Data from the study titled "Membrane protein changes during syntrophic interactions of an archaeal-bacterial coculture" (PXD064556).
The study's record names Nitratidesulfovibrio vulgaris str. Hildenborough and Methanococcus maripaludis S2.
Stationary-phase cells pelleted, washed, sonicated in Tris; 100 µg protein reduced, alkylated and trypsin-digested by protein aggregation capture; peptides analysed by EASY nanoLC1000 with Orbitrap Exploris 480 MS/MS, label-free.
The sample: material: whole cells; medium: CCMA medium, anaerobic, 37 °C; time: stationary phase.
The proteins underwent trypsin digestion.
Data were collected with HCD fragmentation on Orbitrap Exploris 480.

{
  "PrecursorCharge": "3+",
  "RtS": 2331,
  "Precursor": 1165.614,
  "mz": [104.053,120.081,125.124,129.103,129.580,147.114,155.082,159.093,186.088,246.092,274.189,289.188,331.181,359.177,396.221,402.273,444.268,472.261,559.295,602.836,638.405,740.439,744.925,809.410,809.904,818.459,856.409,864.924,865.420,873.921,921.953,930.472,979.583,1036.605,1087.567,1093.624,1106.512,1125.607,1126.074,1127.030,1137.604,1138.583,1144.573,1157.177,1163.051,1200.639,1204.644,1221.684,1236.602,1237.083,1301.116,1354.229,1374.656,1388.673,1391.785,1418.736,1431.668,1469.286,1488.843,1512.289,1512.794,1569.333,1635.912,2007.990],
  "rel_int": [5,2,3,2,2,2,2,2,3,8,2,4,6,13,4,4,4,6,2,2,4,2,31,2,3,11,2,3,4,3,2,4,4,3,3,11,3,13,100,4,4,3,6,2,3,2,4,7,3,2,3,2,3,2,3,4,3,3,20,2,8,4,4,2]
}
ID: GGMILSTEDNGKTLNSQIFPGIQGGPLMHVIAAK (very strong, 99%)
Elemental formula: C153H252N42O47S2
Theoretical neutral mass: 3493.8061 Da
Explained intensity: 46%
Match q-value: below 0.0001
Protein match: Serine hydroxymethyltransferase (glyA, Q72CT0)
Taxon: Nitratidesulfovibrio vulgaris
Observed mass: 3493.820 Da
Annotated peaks: 744.925: y15²⁺, 1488.843: y15, 359.177: b4, 1093.624: y11, 818.459: y16²⁺, 246.092: b3, 1221.684: y12, 331.181: a4, 472.261: b5, 104.053: Imm-M, 1635.912: y16, 444.268: a5, 289.188: y3, 638.405: y6, 402.273: y4, 865.420: b17-H2O²⁺ isotope, 979.583: y9, 930.472: b18²⁺, 186.088: internal QG, 873.921: b17²⁺, 1391.785: y14, 1036.605: y10, 864.924: b17-H2O²⁺, 129.103: y1-H2O, 120.081: Imm-F, 559.295: b6, 1512.289: y29²⁺, 155.082: internal PG, 602.836: y12-NH3²⁺, 921.953: b18-NH3²⁺, 147.114: y1